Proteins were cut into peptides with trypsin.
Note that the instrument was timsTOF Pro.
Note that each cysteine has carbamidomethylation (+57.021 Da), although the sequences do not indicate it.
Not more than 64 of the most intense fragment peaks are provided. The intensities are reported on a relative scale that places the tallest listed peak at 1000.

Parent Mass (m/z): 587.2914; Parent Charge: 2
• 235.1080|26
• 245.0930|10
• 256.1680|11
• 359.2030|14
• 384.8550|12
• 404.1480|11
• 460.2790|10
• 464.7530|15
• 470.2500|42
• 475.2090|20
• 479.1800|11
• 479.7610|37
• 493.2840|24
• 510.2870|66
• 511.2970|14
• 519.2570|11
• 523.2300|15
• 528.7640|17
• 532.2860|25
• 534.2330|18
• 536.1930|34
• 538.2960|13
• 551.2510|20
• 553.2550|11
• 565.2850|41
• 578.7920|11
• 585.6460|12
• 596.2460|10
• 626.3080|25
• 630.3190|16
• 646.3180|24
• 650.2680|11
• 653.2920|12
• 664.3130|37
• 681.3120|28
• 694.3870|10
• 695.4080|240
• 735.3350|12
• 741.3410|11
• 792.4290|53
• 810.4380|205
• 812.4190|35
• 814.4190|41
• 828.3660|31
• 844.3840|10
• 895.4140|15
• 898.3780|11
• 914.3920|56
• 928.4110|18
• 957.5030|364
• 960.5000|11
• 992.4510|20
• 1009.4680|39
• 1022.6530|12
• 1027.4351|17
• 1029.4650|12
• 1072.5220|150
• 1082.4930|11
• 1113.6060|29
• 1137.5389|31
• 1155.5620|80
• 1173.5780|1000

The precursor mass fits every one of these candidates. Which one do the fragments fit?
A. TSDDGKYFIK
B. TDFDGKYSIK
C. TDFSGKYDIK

B, TDFDGKYSIK. The matched b and y ions number 2 for A, 8 for B and 5 for C.

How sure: almost certain, 99%
Peak labels:
* 510.2870 = y_4
* 695.4080 = y_6
* 810.4380 = y_7
* 957.5030 = y_8
* 1072.5220 = y_9
* 479.1800 = b_4
* 536.1930 = b_5
* 914.3920 = b_8
* 792.4290 = y_7-18
* 470.2500 = y_8-18^2
* 1009.4680 = b_9-18
* 1173.5780 = p